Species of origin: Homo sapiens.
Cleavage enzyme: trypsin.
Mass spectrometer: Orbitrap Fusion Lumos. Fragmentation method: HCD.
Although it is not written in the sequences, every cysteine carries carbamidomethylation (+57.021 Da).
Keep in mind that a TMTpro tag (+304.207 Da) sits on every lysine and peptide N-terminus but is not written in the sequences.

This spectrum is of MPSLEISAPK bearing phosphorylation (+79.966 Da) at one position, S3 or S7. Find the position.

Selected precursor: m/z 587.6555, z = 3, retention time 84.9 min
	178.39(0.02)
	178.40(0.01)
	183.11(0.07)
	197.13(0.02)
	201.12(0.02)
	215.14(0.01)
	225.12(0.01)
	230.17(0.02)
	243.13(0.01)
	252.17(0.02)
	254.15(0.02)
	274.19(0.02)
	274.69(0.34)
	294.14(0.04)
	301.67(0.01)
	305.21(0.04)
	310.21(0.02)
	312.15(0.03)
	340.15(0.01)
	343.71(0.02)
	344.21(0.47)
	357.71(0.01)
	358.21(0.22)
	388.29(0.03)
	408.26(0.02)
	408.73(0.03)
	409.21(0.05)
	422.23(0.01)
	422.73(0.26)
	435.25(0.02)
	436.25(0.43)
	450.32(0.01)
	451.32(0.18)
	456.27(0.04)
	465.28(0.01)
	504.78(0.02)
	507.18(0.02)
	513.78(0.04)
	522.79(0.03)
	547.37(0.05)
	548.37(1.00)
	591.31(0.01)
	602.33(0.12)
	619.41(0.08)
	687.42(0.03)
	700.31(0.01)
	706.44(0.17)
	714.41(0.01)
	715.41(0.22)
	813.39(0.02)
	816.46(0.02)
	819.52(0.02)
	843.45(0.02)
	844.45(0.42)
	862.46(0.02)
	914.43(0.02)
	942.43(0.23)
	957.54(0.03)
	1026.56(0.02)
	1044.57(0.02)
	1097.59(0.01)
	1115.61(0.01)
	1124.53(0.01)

What is seen for y4 at 706.44, b4 at 813.39 and b5 at 942.43 fits S3 and does not fit S7. The modification is on S3: MPS(ph)LEISAPK.

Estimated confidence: 99%
Interpreted peaks:
- 183.11: internal IS-H2O
- 201.12: internal IS
- 215.14: internal LE-CO
- 225.12: internal LE-H2O
- 243.13: internal LE
- 274.69: y2++
- 305.21: tag ion
- 310.21: y3++
- 408.26: a1
- 436.25: b1
- 451.32: y1
- 507.18: internal PS(ph)LE
- 548.37: y2
- 602.33: b3-H3PO4
- 619.41: y3
- 700.31: b3
- 706.44: y4
- 715.41: b4-H3PO4
- 813.39: b4
- 819.52: y5
- 844.45: b5-H3PO4
- 914.43: a5
- 942.43: b5
- 957.54: b6-H3PO4
- 1044.57: b7-H3PO4
- 1115.61: b8-H3PO4
- 1124.53: b7-H2O